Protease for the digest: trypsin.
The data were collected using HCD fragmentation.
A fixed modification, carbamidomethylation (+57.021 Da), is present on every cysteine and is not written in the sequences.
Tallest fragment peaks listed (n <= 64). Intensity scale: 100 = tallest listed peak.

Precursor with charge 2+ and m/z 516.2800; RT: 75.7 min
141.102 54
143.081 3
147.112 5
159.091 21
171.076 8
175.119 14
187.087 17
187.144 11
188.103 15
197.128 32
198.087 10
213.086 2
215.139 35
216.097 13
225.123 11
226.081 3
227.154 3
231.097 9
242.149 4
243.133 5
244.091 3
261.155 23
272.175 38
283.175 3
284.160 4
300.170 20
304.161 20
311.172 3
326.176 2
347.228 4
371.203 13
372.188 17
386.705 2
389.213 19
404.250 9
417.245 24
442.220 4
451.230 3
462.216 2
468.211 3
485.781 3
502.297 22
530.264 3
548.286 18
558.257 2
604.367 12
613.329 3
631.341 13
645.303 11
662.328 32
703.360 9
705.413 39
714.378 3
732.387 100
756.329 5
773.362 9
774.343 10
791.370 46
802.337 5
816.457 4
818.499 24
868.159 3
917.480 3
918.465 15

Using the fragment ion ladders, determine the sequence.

In neutral form, the 2+ precursor at m/z 516.2800 has a mass of 1030.545 Da.

y series from the C-terminal end, starting value H2O + H+ (19.018):
y1 147.112: +128.094 = K
y 261.155: +114.043 = a mass that would fit N, or G + G
y 389.213: +128.058 = Q
y 502.297: +113.084 = L/I
y 631.341: +129.044 = E
y 732.387: +101.046 = T
y 918.465: +186.078 = W
MH+ exceeds the last y ion by 113.09, corresponding to L/I

Reading from the N-terminal end, the b series starts at a proton (1.007):
b2 300.170: +299.163 = a gap, perhaps L/I + W
b4 530.264: +230.094 = a gap, perhaps E + T, or M + V

So far the sequence reads LWTELQ{114.043}K, with masses in place of the unread parts. Mass does not tell L from I, so L stands for either.

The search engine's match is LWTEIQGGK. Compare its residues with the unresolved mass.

114.043 Da is GG, whose residues add up to 114.043.
Its calculated mass is 1030.545 Da, and the precursor gives 1030.545.

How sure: almost certain
Peak annotations: 732.387: y7 | 272.175: a2 | 261.155: y3 | 502.297: y5 | 159.091: W immonium | 300.170: b2 | 389.213: y4 | 372.188: y4-NH3 | 918.465: y8 | 631.341: y6 | 371.203: y4-H2O | 147.112: y1 | 714.378: y7-H2O | 613.329: y6-H2O | 530.264: b4
Probable second peptide in the scan: ELENMIER [z=2] - 175.119: y1 | 243.133: b2 | 304.161: y2 | 417.245: y3 | 548.286: y4 | 662.328: y5 | 791.370: y6